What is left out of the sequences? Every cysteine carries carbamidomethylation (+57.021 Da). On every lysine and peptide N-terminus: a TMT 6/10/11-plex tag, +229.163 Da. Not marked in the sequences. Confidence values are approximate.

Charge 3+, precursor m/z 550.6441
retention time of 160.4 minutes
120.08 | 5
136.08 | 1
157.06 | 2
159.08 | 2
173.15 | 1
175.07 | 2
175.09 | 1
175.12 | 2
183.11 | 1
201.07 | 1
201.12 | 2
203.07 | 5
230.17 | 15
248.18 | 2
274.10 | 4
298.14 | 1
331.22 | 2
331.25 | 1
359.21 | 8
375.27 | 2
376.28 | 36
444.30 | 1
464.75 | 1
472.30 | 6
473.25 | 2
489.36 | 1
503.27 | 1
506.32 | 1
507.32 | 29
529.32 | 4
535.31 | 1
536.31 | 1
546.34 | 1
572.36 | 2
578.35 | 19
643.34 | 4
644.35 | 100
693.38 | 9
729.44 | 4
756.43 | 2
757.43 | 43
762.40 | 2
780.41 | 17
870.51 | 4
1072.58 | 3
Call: EIGN[+0.9840]IISDAMK (almost certain)
Modified residues: deamidation on N4
Molecular formula: C66[13C]8H126N14[15N]2O23S
Calculated mass: 1648.9112 Da
Bond coverage: 10 of 10
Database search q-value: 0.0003
Species: Homo sapiens
Measured neutral mass: 1648.910 Da
Residues the ladder does not order: none
What each peak is: 644.35 [b4], 757.43 [b5], 376.28 [y1], 507.32 [y2], 578.35 [y3], 780.41 [y5], 230.17 [intact tag], 693.38 [y4], 359.21 [b1], 472.30 [b2], 203.07 [int(SD)], 870.51 [b6], 729.44 [a5], 274.10 [int(SDA)], 529.32 [b3], 1072.58 [b8], 175.07 [int(SD-CO)], 201.12 [int(IS)], 762.40 [y5-H2O], 331.22 [a1], 183.11 [int(IS-H2O)], 444.30 [a2]

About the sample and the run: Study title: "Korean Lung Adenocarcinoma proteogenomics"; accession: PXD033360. Source species: Homo sapiens. The sample: material: lung tissue; clinical group: never-smoker lung adenocarcinoma without EGFR or ALK alteration; extract: tryptic peptides, high-pH reversed-phase fraction, global proteome; fraction: 10. Proteins were proteolysed with trypsin. Acquisition details: instrument Q Exactive, fragmentation HCD.